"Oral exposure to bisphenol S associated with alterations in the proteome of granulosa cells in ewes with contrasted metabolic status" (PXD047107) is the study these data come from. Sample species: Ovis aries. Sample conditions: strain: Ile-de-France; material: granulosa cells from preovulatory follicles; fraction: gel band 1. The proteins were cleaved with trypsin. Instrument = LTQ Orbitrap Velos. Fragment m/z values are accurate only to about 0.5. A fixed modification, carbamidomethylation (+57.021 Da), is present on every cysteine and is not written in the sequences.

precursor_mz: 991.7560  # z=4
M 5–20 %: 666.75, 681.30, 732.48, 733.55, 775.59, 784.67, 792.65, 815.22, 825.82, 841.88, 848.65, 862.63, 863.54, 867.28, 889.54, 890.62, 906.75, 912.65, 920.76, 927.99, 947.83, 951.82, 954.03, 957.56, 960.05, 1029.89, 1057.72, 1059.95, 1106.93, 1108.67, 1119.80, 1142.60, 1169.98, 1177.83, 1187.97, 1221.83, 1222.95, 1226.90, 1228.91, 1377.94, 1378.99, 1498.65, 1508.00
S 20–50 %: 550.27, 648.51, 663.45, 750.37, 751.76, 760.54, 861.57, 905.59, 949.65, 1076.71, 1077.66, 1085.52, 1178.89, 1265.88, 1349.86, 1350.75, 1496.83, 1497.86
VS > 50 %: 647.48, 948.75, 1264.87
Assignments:
647.48: y5
760.54: y6 +I
861.57: y7 +T
948.75: y8 +S
1076.71: y9 +Q
1177.83: y10 +T
1264.87: y11 +S
1377.94: y12 +I
1085.52: y19 2+
663.45: b6
750.37: b7 +S
1349.86: b13
1496.83: b14 +F
1350.75: b24 2+
1106.93: b30 3+
732.48: b7-H2O
1228.91: b22-H2O 2+
550.27: b5 or y4
648.51: y5 M+1
862.63: y7 M+1
949.65: y8 M+1
1077.66: y9 M+1
1265.88: y11 M+1
1378.99: y12 M+1
1497.86: b14 M+1
Best match: EGFGHLSPTGNTEFWLGNEKIHLISTQSTIPYVLR, carrying a sodium ion in place of a proton (+21.982 Da) at an undetermined site [90%]
Measured neutral mass: 3962.995 Da